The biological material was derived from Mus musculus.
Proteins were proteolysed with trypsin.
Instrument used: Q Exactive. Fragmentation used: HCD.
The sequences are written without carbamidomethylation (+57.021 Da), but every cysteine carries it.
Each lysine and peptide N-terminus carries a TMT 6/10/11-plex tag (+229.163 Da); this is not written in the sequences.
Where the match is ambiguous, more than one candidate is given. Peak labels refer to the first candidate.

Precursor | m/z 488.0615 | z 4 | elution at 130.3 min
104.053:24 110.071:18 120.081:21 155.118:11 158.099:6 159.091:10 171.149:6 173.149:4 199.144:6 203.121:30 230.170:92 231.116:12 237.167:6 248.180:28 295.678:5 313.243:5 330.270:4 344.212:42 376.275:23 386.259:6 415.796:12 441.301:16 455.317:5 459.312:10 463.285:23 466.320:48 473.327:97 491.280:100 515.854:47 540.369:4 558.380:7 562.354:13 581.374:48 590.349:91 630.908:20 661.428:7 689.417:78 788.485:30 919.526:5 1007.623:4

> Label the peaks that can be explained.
{"y1+ +K": 376.28, "y2+ +P": 473.33, "y2++": 237.17, "y3++ +K": 415.80, "y4++ +T": 466.32, "y5++ +V": 515.85, "y6++ +M": 581.37, "y7++ +V": 630.91, "b1+ +N": 344.21, "b2+ +F": 491.28, "b3+ +V": 590.35, "b4+ +V": 689.42, "b5+ +V": 788.49, "b6+ +M": 919.53, "y2-H2O+": 455.32, "a2+": 463.29, "a3+": 562.35, "VV-CO internal": 171.15, "VV internal": 199.14, "VM-CO internal": 203.12, "VM internal": 231.12, "TK-H2O internal": 441.30, "TK internal": 459.31, "VTK-H2O internal": 540.37, "VTK internal": 558.38, "immonium M": 104.05, "immonium F": 120.08, "tag ion": 230.17}

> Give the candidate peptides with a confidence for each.
NFVVVMVTKPK 99%

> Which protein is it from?
UV excision repair protein RAD23 homolog B (Rad23b, P54728), residues 68 to 78.

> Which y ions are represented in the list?
y1, y2, y3, y4, y5, y6 and y7.

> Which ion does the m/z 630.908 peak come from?
mz=630.908; ion=y7++; description=the last 7 residues (VMVTKPK), charge 2+

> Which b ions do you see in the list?
b1, b2, b3, b4, b5 and b6.